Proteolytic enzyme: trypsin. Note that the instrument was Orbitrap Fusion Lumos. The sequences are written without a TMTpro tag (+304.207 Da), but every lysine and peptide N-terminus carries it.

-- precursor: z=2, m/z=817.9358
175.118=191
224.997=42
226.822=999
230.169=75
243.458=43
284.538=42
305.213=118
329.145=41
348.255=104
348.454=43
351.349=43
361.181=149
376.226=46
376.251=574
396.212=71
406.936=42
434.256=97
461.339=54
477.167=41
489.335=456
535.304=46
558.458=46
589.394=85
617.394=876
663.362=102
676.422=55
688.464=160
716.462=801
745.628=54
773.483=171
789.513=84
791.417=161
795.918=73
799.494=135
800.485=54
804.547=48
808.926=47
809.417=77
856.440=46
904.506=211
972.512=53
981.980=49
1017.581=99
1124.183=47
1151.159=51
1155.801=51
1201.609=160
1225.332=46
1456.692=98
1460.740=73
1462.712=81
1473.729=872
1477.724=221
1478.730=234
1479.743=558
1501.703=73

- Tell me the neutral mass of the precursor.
  1633.857 Da [(m/z − 1.00728) × 2].

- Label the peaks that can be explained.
  175.118 y1 +R, 361.181 y3 +AD, 972.512 y8, 1201.609 y10 +TQ, 434.256 b1 +E, 535.304 b2 +T, 663.362 b3 +Q, 791.417 b4 +Q, 904.506 b5 +L, 1017.581 b6 +I, 1460.740 b10, 808.926 prec-H2O++, 809.417 prec-NH3++, 305.213 whole tag

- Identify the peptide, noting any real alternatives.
    ETQQLIQEADR	firm

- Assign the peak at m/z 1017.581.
  The signal at m/z 1017.581 is annotated b6: the first 6 residues (ETQQLI), charge 1+.

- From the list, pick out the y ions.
  y1, y3, y8 and y10.